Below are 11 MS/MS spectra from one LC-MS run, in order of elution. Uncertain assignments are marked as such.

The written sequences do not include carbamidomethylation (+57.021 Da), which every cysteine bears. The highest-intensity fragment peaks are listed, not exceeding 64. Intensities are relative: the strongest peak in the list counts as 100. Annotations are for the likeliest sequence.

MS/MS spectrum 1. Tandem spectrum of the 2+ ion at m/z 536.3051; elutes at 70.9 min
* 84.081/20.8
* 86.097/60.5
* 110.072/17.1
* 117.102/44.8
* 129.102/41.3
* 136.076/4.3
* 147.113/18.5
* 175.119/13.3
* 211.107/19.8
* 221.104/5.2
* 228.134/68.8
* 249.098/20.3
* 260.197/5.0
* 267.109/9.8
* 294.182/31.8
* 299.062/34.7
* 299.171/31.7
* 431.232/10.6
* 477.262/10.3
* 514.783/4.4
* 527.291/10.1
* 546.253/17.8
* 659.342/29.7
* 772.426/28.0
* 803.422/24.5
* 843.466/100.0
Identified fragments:
- 175.12: y1 +R
- 431.23: y3 +QQ
- 546.25: y4 +D
- 659.34: y5 +L
- 772.43: y6 +L
- 843.47: y7 +A
- 228.13: b2 +VQ
- 299.17: b3 +A
- 477.26: y8-H2O^2
- 211.11: b2-NH3
- 527.29: parent-NH3^2
- 86.10: imm. L/I
Proposed peptide: VQALLDQQR with an M+1 precursor (confidence 99%)
Explained intensity: 59%

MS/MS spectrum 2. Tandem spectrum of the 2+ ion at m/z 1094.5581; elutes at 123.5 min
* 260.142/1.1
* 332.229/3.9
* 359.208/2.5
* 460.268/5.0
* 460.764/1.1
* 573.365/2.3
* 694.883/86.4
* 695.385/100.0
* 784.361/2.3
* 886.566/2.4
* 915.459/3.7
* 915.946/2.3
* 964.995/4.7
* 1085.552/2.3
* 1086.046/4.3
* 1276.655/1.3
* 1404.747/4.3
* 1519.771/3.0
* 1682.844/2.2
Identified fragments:
- 1404.75: y11
- 1519.77: y12 +D
- 1085.55: parent-H2O^2
- 1086.05: parent-NH3^2
Proposed peptide: QVAQLEDM(+15.99)LSHSLFQ(+0.98)RIR (confidence 50%); else none of these (confidence 50%)

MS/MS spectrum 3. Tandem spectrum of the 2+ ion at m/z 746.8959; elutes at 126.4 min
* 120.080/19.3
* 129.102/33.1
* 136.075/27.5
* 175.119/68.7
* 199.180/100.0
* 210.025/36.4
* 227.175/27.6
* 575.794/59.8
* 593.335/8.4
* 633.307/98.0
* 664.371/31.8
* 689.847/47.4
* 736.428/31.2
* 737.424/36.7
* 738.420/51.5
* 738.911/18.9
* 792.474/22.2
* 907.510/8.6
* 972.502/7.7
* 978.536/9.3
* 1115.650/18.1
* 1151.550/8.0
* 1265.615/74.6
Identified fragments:
- 175.12: y1 +R
- 593.34: y5
- 664.37: y6 +A
- 792.47: y7 +K
- 907.51: y8 +D
- 978.54: y9 +A
- 575.79: y11^2 +GD
- 1265.62: y12 +D
- 633.31: y12^2
- 689.85: y13^2 +L
- 227.18: b2 +LL
- 199.18: a2
- 120.08: imm. F
Proposed peptide: LLDGDADKAFLASR with an M+1 precursor (confidence 80%); else LLDGDADKAFVATR with an M+1 precursor (confidence 20%)
The evidence is split between these peptides.

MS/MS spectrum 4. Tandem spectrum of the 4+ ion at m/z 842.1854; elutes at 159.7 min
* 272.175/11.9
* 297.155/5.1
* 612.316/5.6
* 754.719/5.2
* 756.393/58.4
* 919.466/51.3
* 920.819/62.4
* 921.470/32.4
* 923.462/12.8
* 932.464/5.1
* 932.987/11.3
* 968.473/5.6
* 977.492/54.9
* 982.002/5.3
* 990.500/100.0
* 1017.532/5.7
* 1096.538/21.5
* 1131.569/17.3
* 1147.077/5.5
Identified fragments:
- 272.18: y2 +PR
- 756.39: y8
- 919.47: y9 +Y
- 990.50: y10 +A
- 932.46: b16^2
- 982.00: b17^2 +V
- 1017.53: b18^2 +A
- 1131.57: b20^2 +NN
- 754.72: b20^3
- 923.46: b16-H2O^2
- 297.16: internal AGAP
Proposed peptide: RHVSQVTQHVTLFNDTVANNIAYGDLAGAPR with an M+1 precursor (confidence 90%)
Explained intensity: 58%

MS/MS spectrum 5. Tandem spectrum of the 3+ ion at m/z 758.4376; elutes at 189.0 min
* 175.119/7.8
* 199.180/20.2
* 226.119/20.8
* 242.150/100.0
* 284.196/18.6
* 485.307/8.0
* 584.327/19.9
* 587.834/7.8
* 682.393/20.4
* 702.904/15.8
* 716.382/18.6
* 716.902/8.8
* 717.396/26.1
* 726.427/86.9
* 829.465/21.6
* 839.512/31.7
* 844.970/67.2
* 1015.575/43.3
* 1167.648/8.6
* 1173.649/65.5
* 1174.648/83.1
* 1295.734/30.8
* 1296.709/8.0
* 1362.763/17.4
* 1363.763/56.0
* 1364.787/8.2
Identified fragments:
- 175.12: y1 +R
- 726.43: y7
- 839.51: y8 +L
- 1015.58: y19^2
- 242.15: b2 +IQ
- 1295.73: b12
- 716.90: b13^2 +H
- 284.20: internal IIG
Proposed peptide: IQASDDRLLIIGHLAQALPAR with an M+2 precursor (confidence 90%)
Explained intensity: 40%

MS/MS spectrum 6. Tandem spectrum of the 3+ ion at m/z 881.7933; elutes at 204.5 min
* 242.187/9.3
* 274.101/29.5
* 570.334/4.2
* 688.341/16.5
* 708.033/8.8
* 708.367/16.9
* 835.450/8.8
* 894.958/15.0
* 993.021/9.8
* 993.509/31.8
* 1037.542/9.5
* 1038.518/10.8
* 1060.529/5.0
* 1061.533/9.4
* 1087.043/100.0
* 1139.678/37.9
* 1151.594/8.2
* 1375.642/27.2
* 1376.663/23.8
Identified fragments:
- 570.33: y5
- 835.45: y7 +HQ
- 1037.54: y9 +MA
- 1038.52: y18^2
- 1087.04: y19^2 +P
Proposed peptide: LDIKPLGTMAHEWIMAHQQLGPR with an M+1 precursor (confidence 60%); else none of these (confidence 40%)

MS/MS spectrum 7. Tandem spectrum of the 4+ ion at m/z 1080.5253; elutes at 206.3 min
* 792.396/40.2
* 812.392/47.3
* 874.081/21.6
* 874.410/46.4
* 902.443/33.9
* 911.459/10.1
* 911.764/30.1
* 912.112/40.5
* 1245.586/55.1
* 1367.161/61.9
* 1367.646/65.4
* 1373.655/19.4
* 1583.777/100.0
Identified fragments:
- 812.39: y6
- 911.46: y7 +V
- 1245.59: y10 +GNY
- 1373.66: y11 +Q
- 1583.78: y13 +PL
- 792.40: y13^2
- 874.08: b23^3
- 1367.16: b24^2 +L
- 911.76: b24^3
- 874.41: b23^3 isotope
Proposed peptide: FCDTTFKETGVKPQIIVCDHADGLPLQGNYVFEDFVR with an M+3 precursor (confidence 55%); else none of these (confidence 45%)

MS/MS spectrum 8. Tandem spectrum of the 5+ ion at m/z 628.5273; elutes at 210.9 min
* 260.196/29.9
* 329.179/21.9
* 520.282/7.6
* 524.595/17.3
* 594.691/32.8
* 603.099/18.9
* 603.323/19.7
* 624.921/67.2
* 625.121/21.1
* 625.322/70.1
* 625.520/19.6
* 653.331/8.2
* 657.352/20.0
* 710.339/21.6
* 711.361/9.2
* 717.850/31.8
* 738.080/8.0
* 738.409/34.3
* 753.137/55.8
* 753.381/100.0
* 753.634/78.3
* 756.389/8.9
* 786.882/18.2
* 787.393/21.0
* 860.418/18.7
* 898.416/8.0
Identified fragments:
- 520.28: y4
- 657.35: y5 +H
- 329.18: y5^2
- 653.33: y11^2
- 717.85: y12^2 +E
- 524.60: y13^3 +H
- 603.32: b11^2
- 624.92: parent-NH3^5
- 625.12: parent-NH3^5 isotope
- 625.32: parent-NH3^5 2nd isotope
- 625.52: parent-NH3^5 3rd isotope
Proposed peptide: KPALLTHDEVTTLFHEFGHGLHHMLTR with an M+1 precursor (confidence 60%); else none of these (confidence 40%)

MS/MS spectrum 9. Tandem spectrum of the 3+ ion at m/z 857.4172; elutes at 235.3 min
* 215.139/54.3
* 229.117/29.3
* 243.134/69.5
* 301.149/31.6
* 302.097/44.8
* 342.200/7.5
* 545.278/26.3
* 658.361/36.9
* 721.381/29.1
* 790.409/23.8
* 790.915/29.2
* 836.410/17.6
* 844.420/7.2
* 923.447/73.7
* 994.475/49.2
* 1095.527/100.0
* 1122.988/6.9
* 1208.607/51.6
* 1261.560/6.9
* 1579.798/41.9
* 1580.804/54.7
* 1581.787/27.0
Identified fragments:
- 721.38: y7
- 836.41: y8 +D
- 923.45: y9 +S
- 994.48: y10 +A
- 1095.53: y11 +T
- 1208.61: y12 +I
- 301.15: b3 +TAQ
- 545.28: b5 +ML
- 658.36: b6 +L
- 844.42: b8 +GE
- 1261.56: b12
- 215.14: internal IT
- 229.12: internal EV
- 342.20: internal EVI
Proposed peptide: TAQMLLGEAGCEVITASDGFDALAK with an M+2 precursor (confidence 90%)
Explained intensity: 64%

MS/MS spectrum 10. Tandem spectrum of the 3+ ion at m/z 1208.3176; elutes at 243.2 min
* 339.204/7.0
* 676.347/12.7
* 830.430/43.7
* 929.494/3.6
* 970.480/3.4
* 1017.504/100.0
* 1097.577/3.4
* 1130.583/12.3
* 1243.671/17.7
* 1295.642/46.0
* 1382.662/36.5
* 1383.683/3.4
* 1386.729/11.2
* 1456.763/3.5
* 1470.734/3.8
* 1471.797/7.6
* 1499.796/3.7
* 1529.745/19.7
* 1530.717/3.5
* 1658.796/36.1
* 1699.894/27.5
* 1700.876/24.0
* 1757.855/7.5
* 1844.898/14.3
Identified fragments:
- 1017.50: y8
- 1130.58: y9 +I
- 1243.67: y10 +I
- 1456.76: y13 +GGV
- 1097.58: b10
- 1386.73: b13 +AAF
- 1499.80: b14 +I
- 1699.89: b16 +AE
- 676.35: y5-H2O
- 339.20: internal PIQ
Proposed peptide: KILEVGEDNVAAFIAEPIQGAGGVIIPPETYWPK with an M+1 precursor (confidence 30%); else DLLSQSCQVVLGLTGQPVLLAHSPETLEFISLR with an M+2 precursor (confidence 15%); else none of these (confidence 55%)
The evidence is split between these peptides.

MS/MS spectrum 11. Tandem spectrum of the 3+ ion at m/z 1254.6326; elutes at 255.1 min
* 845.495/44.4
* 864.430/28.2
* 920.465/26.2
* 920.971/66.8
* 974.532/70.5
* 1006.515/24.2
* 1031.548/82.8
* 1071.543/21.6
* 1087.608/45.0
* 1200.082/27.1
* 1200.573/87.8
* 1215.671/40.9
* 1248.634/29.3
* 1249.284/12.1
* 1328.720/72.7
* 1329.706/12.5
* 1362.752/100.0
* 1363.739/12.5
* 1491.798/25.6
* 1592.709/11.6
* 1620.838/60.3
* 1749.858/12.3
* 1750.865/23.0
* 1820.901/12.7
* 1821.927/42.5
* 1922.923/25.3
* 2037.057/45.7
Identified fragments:
- 974.53: y8
- 1071.54: y9-NH3
- 1248.63: parent-NH3^3
Proposed peptide: SIVELWQTLRFM(+15.99)QSVDSEHELKNPLQ(+0.98)DPYLK with an M+1 precursor (confidence 25%); else SIVELWQTLRFM(+15.99)QSVDSEHELKNPLQDPYLK with an M+2 precursor (confidence 5%); else none of these (confidence 70%)
The extra dalton could be deamidation or an isotope peak.

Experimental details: Source organism: Pseudomonas putida KT2440. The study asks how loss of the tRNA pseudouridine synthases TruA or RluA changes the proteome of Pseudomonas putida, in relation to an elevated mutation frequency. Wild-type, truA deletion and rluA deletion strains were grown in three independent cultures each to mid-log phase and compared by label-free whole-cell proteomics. The sample: strain: PaW85 (KT2440 isogenic); material: whole cells; genotype: wild type; medium: M9 glucose + casamino acids; time: mid-log phase. Protein cleavage by trypsin. The instrument used was LTQ Orbitrap XL.